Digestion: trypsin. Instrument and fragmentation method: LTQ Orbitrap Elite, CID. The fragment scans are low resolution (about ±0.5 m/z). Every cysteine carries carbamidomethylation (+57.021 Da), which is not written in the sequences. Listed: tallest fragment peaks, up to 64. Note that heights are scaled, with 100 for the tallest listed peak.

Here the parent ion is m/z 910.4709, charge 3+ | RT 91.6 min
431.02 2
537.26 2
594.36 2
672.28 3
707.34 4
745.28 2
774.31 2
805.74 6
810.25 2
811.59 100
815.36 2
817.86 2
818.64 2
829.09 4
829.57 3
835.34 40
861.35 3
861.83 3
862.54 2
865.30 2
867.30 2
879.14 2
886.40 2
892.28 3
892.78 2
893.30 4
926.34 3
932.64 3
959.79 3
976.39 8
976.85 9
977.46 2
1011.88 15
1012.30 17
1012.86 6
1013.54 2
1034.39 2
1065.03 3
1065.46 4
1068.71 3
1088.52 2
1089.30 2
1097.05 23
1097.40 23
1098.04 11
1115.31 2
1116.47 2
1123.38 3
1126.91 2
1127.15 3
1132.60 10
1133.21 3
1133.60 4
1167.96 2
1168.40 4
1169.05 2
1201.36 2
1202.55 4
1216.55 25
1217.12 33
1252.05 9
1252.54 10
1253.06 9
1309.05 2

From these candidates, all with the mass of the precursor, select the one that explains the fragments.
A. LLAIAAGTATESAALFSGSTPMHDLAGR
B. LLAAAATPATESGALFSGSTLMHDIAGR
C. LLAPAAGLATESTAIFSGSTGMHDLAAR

Candidate C. Match counts for b and y ions: 6 for A, 5 for B and 18 for C.

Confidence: 0.99
Assignments:
537.26: b6
594.36: b7
707.34: b8
811.59: y25 3+
835.34: y26 3+
976.85: y19 2+
1012.30: y20 2+
1068.71: y21 2+
1097.05: y22 2+
1132.60: y23 2+
1202.55: y12
1216.55: y25 2+
1252.54: y26 2+